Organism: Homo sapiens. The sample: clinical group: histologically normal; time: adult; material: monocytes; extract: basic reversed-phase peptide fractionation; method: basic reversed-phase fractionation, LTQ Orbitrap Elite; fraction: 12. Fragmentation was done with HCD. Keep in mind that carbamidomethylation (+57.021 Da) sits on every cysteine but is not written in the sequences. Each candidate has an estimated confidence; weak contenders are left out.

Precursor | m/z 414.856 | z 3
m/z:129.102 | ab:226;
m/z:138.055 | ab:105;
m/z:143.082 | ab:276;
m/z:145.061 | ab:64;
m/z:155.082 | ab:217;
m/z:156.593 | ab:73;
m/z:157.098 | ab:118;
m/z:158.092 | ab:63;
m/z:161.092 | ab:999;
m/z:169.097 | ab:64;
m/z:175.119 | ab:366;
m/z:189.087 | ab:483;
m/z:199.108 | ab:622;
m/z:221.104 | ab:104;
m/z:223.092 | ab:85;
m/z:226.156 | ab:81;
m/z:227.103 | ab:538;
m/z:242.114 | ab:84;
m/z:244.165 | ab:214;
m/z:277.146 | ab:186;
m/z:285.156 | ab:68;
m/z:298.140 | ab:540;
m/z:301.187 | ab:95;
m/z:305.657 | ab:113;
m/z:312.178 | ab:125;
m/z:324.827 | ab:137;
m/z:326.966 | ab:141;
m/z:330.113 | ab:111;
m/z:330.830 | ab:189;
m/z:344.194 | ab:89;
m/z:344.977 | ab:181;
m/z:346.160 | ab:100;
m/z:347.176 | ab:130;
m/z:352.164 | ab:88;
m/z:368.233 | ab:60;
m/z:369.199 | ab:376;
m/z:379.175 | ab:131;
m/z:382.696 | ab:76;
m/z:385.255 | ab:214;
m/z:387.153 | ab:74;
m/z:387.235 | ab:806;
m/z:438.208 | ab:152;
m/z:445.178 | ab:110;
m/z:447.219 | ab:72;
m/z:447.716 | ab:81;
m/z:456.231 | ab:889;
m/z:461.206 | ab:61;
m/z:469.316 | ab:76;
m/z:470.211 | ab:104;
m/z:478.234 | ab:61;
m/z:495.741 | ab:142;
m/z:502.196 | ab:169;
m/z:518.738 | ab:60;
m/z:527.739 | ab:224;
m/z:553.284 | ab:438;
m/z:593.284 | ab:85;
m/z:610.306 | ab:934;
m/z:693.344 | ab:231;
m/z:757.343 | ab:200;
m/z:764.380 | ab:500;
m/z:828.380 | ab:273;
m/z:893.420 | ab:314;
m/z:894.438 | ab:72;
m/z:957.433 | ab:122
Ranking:
- TSPEAM(ox)GPSGHR (99%)
Monoisotopic mass: 1241.5459 Da | Bonds covered: 9 of 11 | Protein match: Rho GTPase-activating protein 4 (ARHGAP4, P98171) | Position in protein: 841-852 | Species: Homo sapiens | Neutral mass: 1241.546 Da
Marked peaks: internal SG 145.061, internal GP 155.082, y2++ 156.593, y1-NH3 158.092, a2 161.092, y1 175.119, b2 189.087, internal PE-CO 199.108, internal PE 227.103, internal GPS 242.114, y5++ 277.146, internal PEA 298.140, y6++ 305.657, y2 312.178, y7-CH4SO++ 347.176, y10+++ 352.164, y3 369.199, y7++ 379.175, internal PEAM(ox) 445.178, y4 456.231, y9-H2O++ 470.211, y10-CH4SO++ 495.741, internal PEAM(ox)G 502.196, y10-H2O++ 518.738, y10++ 527.739, y5 553.284, y6-NH3 593.284, y6 610.306, y7-CH4SO 693.344, y7 757.343, y8-CH4SO 764.380, y8 828.380, y9-CH4SO 893.420